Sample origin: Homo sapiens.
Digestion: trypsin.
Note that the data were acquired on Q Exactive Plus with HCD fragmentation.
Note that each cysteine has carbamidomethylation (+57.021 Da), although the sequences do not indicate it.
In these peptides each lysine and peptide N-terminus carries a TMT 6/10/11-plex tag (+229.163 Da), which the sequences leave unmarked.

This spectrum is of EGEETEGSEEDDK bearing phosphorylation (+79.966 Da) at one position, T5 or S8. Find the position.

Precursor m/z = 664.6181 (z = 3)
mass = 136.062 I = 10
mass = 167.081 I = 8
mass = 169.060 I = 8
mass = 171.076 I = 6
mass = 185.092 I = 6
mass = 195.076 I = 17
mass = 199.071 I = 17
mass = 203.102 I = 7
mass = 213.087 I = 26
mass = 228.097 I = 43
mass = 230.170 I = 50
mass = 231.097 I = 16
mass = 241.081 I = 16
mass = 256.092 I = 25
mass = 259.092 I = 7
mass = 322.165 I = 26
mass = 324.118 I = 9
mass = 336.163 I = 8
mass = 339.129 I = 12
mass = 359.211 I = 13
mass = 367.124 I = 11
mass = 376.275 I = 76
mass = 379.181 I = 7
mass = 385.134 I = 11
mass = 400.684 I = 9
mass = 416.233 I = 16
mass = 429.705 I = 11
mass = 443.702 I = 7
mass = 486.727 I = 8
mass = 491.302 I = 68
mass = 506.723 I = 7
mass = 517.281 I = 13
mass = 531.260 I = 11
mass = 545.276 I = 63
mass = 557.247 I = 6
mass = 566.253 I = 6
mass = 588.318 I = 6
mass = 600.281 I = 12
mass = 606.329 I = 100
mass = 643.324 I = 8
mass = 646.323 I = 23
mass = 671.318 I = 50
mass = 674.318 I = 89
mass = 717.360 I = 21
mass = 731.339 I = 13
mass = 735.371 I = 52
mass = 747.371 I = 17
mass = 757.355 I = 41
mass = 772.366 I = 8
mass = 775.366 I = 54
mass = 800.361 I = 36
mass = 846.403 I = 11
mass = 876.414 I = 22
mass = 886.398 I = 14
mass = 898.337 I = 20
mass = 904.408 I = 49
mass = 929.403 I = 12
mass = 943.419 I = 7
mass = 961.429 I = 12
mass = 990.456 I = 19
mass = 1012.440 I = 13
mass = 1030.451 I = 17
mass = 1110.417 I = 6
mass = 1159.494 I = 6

The modification lies on S8, hence EGEETEGS[+79.9663]EEDDK. It is S8, and not T5, that fits b5 at 775.366, b6 at 904.408 and b7 at 961.429.

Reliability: confident, 98%
Fragment annotation:
203.102,ET-CO internal
213.087,ET-H2O internal
230.170,cleaved tag
231.097,ET internal
241.081,EE-H2O internal
259.092,EE internal
359.211,b1
376.275,y1
416.233,b2
491.302,y2
517.281,a3
545.276,b3
588.318,y3-H2O
606.329,y3
646.323,a4
674.318,b4
717.360,y4-H2O
735.371,y4
747.371,a5
757.355,b5-H2O
775.366,b5
846.403,y5-H2O
876.414,a6
886.398,b6-H2O
904.408,b6
943.419,b7-H2O
961.429,b7
990.456,y7-H3PO4
1030.451,b8-H3PO4
1110.417,b8-H2O
1159.494,b9-H3PO4